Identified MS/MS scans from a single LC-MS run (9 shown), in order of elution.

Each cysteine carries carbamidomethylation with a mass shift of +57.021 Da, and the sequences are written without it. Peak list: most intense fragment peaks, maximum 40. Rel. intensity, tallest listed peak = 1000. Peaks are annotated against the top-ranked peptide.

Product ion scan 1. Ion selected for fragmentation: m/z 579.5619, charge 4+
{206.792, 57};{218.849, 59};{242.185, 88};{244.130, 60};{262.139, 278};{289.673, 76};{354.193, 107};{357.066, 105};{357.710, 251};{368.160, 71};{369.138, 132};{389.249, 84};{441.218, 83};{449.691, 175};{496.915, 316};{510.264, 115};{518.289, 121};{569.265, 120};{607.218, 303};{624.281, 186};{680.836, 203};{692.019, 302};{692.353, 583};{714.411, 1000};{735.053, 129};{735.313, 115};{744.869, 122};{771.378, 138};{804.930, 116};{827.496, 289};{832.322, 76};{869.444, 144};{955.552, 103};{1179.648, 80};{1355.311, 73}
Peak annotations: 389.249 -> y3, 518.289 -> y4, 714.411 -> y6, 357.710 -> y6^2+, 827.496 -> y7, 955.552 -> y8, 1179.648 -> y10, 804.930 -> y14^2+, 869.444 -> y15^2+, 692.019 -> y19^3+, 242.185 -> b2, 289.673 -> b6^2+, 354.193 -> b7^2+, 680.836 -> b13^2+, 744.869 -> b14^2+, 496.915 -> b14^3+, 692.353 -> y19^3+ isotope
Match: LKAAGHEAVCVSHQLPVETLR
Match confidence: 0.90

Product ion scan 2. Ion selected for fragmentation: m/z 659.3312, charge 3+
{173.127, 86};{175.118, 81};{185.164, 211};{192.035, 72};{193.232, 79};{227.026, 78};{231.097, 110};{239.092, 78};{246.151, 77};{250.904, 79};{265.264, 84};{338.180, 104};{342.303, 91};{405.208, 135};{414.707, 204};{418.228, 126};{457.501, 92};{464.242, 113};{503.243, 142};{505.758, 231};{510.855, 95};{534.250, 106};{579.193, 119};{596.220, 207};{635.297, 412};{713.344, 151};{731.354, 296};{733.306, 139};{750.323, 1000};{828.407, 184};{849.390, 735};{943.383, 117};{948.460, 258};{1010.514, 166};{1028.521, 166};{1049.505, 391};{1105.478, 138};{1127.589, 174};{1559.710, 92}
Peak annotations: 175.118 -> y1, 405.208 -> y3, 534.250 -> y4, 635.297 -> y5, 750.323 -> y6, 849.390 -> y7, 948.460 -> y8, 1049.505 -> y9, 418.228 -> b4, 731.354 -> b7, 828.407 -> b8, 414.707 -> b8^2+, 464.242 -> b9^2+, 1028.521 -> b10, 1127.589 -> b11, 713.344 -> b7-H2O, 1010.514 -> b10-H2O, 505.758 -> b10-H2O^2+, 231.097 -> int TE
Match: TKSTPTDPVTVVDTETER
Match confidence: 0.99

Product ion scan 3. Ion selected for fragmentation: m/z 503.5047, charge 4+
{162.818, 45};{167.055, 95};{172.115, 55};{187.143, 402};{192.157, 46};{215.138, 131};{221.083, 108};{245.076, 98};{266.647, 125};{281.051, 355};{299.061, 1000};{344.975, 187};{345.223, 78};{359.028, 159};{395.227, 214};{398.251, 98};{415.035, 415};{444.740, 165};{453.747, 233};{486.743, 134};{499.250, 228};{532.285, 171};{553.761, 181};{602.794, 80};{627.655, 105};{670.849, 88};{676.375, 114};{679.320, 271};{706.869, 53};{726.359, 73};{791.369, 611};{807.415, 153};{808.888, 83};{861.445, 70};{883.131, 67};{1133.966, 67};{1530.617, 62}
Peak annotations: 395.227 -> y3, 532.285 -> y4, 266.647 -> y4^2+, 861.445 -> y7, 602.794 -> y10^2+, 679.320 -> b5, 807.415 -> b6, 453.747 -> b7^2+, 808.888 -> b13^2+, 486.743 -> y8-H2O^2+, 444.740 -> b7-H2O^2+, 499.250 -> p-NH3^4+
Match: MIRYDKVDEESLHFTK
Match confidence: 0.90

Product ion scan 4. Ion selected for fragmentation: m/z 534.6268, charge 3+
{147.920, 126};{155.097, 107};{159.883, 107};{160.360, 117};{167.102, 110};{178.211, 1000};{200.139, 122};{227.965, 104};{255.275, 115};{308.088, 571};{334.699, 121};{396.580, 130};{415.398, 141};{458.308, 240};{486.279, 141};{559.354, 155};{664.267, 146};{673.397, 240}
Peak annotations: 458.308 -> y4, 559.354 -> y5, 673.397 -> y6, 486.279 -> y10^2+
Match: MKEEIGAGLNTGIIR
Match confidence: 0.90

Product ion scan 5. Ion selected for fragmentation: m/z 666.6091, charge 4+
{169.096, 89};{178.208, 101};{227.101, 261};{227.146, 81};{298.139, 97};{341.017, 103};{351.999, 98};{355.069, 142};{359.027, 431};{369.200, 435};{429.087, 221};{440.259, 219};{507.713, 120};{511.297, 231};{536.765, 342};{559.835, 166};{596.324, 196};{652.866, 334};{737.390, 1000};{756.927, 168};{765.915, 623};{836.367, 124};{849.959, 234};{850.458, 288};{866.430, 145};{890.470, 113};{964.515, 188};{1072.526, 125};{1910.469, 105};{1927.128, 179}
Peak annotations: 440.259 -> y4, 511.297 -> y5, 737.390 -> y7, 369.200 -> y7^2+, 866.430 -> y8, 850.458 -> y16^2+, 964.515 -> b9, 596.324 -> b11^2+, 652.866 -> b12^2+, 765.915 -> b14^2+, 849.959 -> b16^2+, 169.096 -> int AP, 227.101 -> int PE, 298.139 -> int EPA
Match: DAPKRPIADVQLPEPAVEPEAPPAR
Match confidence: 0.90

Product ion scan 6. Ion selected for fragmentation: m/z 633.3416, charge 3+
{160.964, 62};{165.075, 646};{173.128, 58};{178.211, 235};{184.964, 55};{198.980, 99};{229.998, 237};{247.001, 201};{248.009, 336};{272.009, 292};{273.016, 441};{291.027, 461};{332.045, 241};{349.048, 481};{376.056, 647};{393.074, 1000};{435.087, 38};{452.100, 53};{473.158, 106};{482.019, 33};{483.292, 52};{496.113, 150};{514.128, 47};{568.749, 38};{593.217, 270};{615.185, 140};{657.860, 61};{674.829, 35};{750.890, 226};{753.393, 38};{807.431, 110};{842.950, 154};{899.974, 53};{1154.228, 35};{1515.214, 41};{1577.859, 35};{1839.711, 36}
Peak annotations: 657.860 -> y11^2+, 750.890 -> y13^2+, 807.431 -> y14^2+, 842.950 -> y15^2+, 899.974 -> y16^2+
Match: VNALGEIREEVTALNNR
Match confidence: 0.90

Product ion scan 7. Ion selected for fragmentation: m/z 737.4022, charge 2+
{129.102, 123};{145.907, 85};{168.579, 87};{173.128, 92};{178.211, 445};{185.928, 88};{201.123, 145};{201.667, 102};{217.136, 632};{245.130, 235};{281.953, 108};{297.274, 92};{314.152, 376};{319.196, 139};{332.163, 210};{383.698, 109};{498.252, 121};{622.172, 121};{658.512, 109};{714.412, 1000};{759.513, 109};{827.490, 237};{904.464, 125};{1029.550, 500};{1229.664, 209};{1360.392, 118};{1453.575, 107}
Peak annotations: 319.196 -> y3, 714.412 -> y7, 827.490 -> y8, 1029.550 -> y10, 1229.664 -> y12, 245.130 -> b2, 332.163 -> b3, 129.102 -> y1-H2O, 201.123 -> y2-NH3, 314.152 -> b3-H2O, 217.136 -> a2
Match: MLSLSDLPAQVTAK
Match confidence: 0.90

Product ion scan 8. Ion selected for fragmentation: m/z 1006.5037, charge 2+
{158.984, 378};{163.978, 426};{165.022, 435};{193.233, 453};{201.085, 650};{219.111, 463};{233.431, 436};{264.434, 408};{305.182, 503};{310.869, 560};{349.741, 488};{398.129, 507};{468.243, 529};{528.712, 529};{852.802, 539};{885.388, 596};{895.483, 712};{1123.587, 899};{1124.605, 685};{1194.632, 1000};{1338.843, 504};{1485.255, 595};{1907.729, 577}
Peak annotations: 305.182 -> y3, 468.243 -> y4, 895.483 -> y8, 1123.587 -> y10, 1194.632 -> y11, 219.111 -> b2
Match: FAAEGNDLALDLNSLYGTK
Match confidence: 0.90

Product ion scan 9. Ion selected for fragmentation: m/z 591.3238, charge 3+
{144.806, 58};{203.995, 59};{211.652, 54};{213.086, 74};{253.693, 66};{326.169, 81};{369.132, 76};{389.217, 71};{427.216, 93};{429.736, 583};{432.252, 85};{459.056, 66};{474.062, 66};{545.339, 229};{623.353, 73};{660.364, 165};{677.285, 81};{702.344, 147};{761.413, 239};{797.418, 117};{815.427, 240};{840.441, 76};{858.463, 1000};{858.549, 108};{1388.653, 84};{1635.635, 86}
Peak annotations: 432.252 -> y4, 545.339 -> y5, 660.364 -> y6, 761.413 -> y7, 858.463 -> y8, 429.736 -> y8^2+, 389.217 -> b3, 702.344 -> b6, 815.427 -> b7, 797.418 -> b7-H2O, 213.086 -> int PD, 326.169 -> int PDL, 427.216 -> int TPDL
Match: IQFTPDLVPTDIVGTR
Match confidence: 0.99

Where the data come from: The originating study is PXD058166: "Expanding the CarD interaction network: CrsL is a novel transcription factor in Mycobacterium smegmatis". The sample was obtained from Mycolicibacterium smegmatis. Anti-FLAG M2 resin immunoprecipitation from lysates, elution with 3x FLAG peptide, tryptic digestion; nanoLC on Acclaim PepMap100 50 cm column coupled to Orbitrap Fusion Lumos, label-free. The sample: material: cells; genotype: wild type (untagged); time: stationary phase (24 h); medium: Middlebrook 7H9 with 0.2% glycerol and 0.05% Tween 80; extract: anti-FLAG immunoprecipitation eluate. Protein cleavage by trypsin. Fragment spectra were generated by HCD and measured on Orbitrap Fusion Lumos.